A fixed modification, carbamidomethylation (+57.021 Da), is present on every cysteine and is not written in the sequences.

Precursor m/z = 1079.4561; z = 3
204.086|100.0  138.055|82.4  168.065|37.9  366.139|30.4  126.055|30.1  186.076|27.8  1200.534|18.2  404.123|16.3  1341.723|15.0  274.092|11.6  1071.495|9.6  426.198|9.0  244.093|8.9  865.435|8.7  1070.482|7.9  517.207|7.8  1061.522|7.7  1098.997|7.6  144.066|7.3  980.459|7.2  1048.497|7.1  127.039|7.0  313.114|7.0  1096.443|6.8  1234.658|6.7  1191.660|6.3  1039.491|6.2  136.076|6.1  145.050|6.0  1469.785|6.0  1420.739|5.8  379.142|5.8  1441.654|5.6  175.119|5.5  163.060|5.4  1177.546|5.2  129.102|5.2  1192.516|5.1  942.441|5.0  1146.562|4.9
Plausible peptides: unidentified
Measured neutral mass: 3235.346 Da

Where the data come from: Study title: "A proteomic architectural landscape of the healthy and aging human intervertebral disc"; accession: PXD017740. The origin of the sample is Homo sapiens. Digest: trypsin. The peptide ions were fragmented by HCD; the mass spectrometer was Orbitrap Fusion Lumos.